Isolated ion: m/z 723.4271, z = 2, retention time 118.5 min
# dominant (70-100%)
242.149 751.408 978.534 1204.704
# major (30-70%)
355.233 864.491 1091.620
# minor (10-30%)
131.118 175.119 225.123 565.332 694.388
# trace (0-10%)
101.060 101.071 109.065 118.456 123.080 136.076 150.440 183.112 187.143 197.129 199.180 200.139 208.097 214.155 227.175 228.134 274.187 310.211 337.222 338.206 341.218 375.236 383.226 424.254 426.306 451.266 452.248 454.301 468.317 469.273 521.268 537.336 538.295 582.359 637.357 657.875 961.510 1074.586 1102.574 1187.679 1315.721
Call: IQLLNLGGVYTVR
Posterior probability: 0.99
Modifications: none
Calculated mass: 1444.8402 Da
Backbone bonds with an ion: 10 of 12
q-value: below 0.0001
Order not fixed by the main ion series: I1-Q2, G8-V9
Peak assignments: 101.071 -> imm Q, 136.076 -> imm Y, 175.119 -> y1+, 199.180 -> int LL-CO, 200.139 -> int LN-CO, 214.155 -> a2+, 225.123 -> b2-NH3+, 227.175 -> int LL, 228.134 -> int LN, 242.149 -> b2+, 274.187 -> y2+, 337.222 -> b3-H2O+, 338.206 -> b3-NH3+, 341.218 -> int LLN, 355.233 -> b3+, 375.236 -> y3+, 454.301 -> int LLNL, 468.317 -> b4+, 469.273 -> int QLLN, 521.268 -> y4-NH3+, 538.295 -> y4+, 565.332 -> b5-NH3+, 582.359 -> b5+, 657.875 -> y12-H2O++, 694.388 -> y6+, 751.408 -> y7+, 864.491 -> y8+, 961.510 -> y9-NH3+, 978.534 -> y9+, 1074.586 -> y10-NH3+, 1091.620 -> y10+, 1187.679 -> y11-NH3+, 1204.704 -> y11+

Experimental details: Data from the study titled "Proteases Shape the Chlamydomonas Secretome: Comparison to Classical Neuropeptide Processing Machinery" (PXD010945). Source organism: Chlamydomonas reinhardtii. The sample: material: soluble secretome of mating gametes; extract: SDS-PAGE gel slice, tryptic digest. Digestion enzyme: trypsin. Note that the instrument was Orbitrap Fusion.